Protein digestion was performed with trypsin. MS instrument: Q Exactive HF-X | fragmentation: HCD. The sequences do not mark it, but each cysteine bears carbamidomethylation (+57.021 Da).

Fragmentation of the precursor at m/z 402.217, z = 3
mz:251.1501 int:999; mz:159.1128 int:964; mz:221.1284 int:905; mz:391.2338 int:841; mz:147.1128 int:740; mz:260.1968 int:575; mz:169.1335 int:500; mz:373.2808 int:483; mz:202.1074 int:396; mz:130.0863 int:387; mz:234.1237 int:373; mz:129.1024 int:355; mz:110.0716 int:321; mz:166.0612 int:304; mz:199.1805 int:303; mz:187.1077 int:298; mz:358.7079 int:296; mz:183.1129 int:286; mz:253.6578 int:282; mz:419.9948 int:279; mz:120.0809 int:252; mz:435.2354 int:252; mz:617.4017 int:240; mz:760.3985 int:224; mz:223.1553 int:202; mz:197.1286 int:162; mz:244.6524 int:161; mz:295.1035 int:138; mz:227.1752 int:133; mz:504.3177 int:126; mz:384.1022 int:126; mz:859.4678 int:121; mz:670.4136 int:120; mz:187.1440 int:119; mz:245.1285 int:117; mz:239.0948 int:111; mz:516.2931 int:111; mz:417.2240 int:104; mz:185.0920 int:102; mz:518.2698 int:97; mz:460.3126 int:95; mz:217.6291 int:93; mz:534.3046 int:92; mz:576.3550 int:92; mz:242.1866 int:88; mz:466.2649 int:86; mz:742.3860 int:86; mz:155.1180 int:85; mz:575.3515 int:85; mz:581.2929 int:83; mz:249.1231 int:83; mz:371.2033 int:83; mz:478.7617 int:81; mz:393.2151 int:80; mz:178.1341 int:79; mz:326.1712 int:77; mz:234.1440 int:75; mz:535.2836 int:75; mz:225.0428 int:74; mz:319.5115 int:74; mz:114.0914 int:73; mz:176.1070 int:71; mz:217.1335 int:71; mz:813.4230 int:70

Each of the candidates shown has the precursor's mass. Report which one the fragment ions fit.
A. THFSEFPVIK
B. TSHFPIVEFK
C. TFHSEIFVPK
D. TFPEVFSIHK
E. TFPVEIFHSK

Chosen: E (TFPVEIFHSK). Matching the b and y ions to the spectrum gives 2 for A, 1 for B, 3 for C, 4 for D and 8 for E.

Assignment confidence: very high, 99%
Peak assignments: {"immonium H": 110.0716, "immonium F": 120.0809, "y1-H2O": 129.1024, "y1-NH3": 130.0863, "y1": 147.1128, "a2": 221.1284, "y2": 234.1440, "b2": 249.1231, "y8 3+": 319.5115, "internal-PVE": 326.1712, "y3": 371.2033, "y8 2+": 478.7617, "y4": 518.2698, "y6-H2O": 742.3860, "y6": 760.3985, "y7": 859.4678}